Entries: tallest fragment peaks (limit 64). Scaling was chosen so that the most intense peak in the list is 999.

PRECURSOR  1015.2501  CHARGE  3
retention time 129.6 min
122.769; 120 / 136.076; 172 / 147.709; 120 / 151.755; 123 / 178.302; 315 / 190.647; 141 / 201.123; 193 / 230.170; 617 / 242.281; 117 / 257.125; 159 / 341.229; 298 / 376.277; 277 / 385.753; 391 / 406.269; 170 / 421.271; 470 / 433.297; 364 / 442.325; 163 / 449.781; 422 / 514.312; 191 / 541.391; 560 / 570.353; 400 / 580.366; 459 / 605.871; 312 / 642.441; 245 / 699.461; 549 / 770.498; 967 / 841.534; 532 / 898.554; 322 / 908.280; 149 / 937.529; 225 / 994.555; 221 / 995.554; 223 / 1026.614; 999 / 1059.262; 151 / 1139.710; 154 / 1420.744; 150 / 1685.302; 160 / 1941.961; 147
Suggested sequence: (tmt)-VLVTGAAGQIAYSLLYSIGNGSVFGK(tmt) (near certain, 99%)
Modifications: a TMT 6/10/11-plex tag on the N-terminus and a TMT 6/10/11-plex tag on K26
Elemental formula: C135[13C]8H229N31[15N]2O39
Calculated mass: 3042.7160 Da
Mass error: +4.1 ppm
Intensity explained: 63%
From protein: Malate dehydrogenase, cytoplasmic (Mdh1, P14152)
Protein positions: 7-32
Protein's organism: Mus musculus
Interpreted peaks: 376.277 [y(1) +K(tmt)]; 433.297 [y(2) +G]; 580.366 [y(3) +F]; 937.529 [y(7)]; 994.555 [y(8) +G]; 442.325 [b(2) +(tmt)-VL]; 541.391 [b(3) +V]; 642.441 [b(4) +T]; 699.461 [b(5) +G]; 770.498 [b(6) +A]; 841.534 [b(7) +A]; 898.554 [b(8) +G]; 1026.614 [b(9) +Q]; 1139.710 [b(10) +I]; 201.123 [internal-VT]; 257.125 [internal-AGQ]; 136.076 [imm. Y]; 230.170 [cleaved tag]; 995.554 [y(8) M+1]

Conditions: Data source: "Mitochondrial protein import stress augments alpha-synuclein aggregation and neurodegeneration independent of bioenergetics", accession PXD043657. Material from Mus musculus was analysed. Recorded for this sample: material: spinal cord, Triton X-100 insoluble fraction; extract: 0.5% Triton X-100 insoluble fraction. Peptides were generated by digestion with trypsin. Run on Orbitrap Fusion Lumos.